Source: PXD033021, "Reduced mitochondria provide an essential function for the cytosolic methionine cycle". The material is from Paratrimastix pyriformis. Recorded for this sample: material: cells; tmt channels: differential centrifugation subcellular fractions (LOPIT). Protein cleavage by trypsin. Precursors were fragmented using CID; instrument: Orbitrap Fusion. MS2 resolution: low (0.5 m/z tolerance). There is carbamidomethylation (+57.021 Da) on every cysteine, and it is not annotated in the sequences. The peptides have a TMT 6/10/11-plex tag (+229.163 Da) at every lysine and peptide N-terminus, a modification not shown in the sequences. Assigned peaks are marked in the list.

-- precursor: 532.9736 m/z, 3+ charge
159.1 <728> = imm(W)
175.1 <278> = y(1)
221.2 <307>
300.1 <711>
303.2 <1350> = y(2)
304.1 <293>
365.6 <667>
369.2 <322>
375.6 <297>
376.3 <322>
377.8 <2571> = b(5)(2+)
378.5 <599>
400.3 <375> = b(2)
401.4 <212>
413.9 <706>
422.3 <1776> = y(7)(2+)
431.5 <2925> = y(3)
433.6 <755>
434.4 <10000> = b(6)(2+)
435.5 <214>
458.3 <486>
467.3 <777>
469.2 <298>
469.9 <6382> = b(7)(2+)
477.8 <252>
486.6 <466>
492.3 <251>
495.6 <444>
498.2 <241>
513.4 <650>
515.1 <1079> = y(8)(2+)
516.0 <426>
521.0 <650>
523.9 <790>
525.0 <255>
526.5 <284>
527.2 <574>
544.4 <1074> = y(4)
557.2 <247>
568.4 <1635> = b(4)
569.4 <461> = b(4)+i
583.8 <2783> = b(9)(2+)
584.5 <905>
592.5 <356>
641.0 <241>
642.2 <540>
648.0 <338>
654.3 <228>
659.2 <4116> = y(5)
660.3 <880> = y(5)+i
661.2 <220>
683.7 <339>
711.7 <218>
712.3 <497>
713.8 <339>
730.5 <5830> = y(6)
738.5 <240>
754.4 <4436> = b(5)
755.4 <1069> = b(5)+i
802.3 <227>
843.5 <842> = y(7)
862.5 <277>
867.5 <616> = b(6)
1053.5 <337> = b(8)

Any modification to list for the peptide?
No, nothing to report.

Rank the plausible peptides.
GLPAWLADLQQR - very high, 99%

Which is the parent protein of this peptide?
Dynein heavy chain 17 (PAPYR_7802, A0ABQ8UEL3), residues 4666 to 4677.

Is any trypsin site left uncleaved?
None were missed.